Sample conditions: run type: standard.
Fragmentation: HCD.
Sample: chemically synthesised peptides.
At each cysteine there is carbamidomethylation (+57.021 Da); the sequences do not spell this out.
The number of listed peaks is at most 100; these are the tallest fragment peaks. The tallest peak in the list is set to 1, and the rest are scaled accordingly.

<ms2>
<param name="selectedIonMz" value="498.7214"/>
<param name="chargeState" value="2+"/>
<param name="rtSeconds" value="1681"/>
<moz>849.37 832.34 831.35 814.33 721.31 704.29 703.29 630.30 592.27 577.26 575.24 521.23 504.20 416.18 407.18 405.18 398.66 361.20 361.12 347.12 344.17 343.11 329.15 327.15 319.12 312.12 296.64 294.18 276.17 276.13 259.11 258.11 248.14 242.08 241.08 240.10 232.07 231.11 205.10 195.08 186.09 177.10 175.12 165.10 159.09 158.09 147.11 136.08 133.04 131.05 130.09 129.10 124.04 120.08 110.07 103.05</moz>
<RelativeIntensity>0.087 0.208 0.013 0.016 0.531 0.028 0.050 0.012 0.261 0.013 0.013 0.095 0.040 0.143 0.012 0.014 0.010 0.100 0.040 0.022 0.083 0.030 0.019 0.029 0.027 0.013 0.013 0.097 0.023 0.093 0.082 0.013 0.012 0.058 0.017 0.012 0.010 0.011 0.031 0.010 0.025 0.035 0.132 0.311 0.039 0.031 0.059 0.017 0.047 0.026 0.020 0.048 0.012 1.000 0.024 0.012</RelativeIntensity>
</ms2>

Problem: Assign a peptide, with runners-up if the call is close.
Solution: FQEACWR (almost certain, 99%)

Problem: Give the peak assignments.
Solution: 120.08 -> Imm-F, 133.04 -> Imm-C(cam), 158.09 -> y1-NH3, 159.09 -> Imm-W, 175.12 -> y1, 232.07 -> internal AC, 240.10 -> internal QE-H2O, 248.14 -> a2, 258.11 -> internal QE, 259.11 -> b2-NH3, 276.13 -> b2, 296.64 -> y4^2, 319.12 -> internal CW-CO, 329.15 -> internal QEA, 343.11 -> internal EAC-H2O, 344.17 -> y2-NH3, 347.12 -> internal CW, 361.12 -> internal EAC, 361.20 -> y2, 405.18 -> b3, 416.18 -> y6-H2O^2, 504.20 -> y3-NH3, 521.23 -> y3, 575.24 -> y4-NH3, 592.27 -> y4, 703.29 -> y5-H2O, 704.29 -> y5-NH3, 721.31 -> y5, 831.35 -> y6-H2O, 832.34 -> y6-NH3, 849.37 -> y6